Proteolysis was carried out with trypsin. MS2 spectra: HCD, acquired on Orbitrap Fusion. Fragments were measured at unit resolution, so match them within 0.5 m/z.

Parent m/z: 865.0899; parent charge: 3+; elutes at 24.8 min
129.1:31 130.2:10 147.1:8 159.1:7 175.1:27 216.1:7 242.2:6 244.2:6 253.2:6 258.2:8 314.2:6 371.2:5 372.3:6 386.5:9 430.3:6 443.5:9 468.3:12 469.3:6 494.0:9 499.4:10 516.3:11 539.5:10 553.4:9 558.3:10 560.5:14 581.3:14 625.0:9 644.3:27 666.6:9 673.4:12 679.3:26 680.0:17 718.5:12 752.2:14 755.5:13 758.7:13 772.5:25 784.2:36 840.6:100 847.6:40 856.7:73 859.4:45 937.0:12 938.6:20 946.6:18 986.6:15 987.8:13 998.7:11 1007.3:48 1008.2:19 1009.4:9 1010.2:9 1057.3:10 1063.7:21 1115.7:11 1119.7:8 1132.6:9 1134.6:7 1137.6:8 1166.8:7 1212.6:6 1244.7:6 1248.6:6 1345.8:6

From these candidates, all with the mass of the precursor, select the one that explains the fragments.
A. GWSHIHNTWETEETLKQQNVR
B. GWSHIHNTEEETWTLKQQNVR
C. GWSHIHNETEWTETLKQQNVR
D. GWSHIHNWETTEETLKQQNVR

A, GWSHIHNTWETEETLKQQNVR. Matched fragment ions of the b and y series: 25 for A, 16 for B, 18 for C and 23 for D.

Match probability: 99%
Matched peaks: 159.1 -> immonium W, 175.1 -> y1, 216.1 -> a2, 244.2 -> b2, 371.2 -> y3-NH3, 443.5 -> y7++ or y11-H2O+++, 468.3 -> b4, 494.0 -> y8++ or b12+++, 516.3 -> y4, 558.3 -> y9++, 560.5 -> b9++, 581.3 -> b5, 625.0 -> b10++, 644.3 -> y5, 673.4 -> y11++, 718.5 -> b6, 755.5 -> y6-NH3, 772.5 -> y6, 784.2 -> y19+++, 859.4 -> p-H2O+++, 938.6 -> y15++, 986.6 -> y8, 1007.3 -> y16++, 1063.7 -> y17++, 1115.7 -> y9, 1166.8 -> y19-H2O++, 1244.7 -> y10, 1248.6 -> b10, 1345.8 -> y11